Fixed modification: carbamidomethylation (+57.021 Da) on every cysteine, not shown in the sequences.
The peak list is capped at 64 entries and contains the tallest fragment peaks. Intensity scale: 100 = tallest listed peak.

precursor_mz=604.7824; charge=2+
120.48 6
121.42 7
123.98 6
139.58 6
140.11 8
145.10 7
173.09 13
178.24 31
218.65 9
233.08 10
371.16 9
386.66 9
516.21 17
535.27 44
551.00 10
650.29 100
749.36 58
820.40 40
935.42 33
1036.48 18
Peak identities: 145.10 a2 | 173.09 b2 | 371.16 b4-H2O | 535.27 y5 | 650.29 y6 | 749.36 y7 | 820.40 y8 | 935.42 y9 | 1036.48 y10
Candidates, best first: {"ATTDAVN[+0.9840]GMTAR": "99%"}
Formula: C47H81N15O20S
Share of listed intensity explained: 73%
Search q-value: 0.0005
Species: Trichoplusia ni
Neutral mass: 1207.550 Da

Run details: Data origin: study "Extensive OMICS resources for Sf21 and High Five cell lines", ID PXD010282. Organisms in this study: Spodoptera frugiperda and Trichoplusia ni. Recorded for this sample: strain: High Five; material: cells; extract: tryptic peptides, high pH reversed-phase prefractionated; method: MaxQuant Andromeda peak list, HCD FTMS. Proteins were proteolysed with trypsin. Fragments with a clear isotope pattern were recalculated as singly charged ions.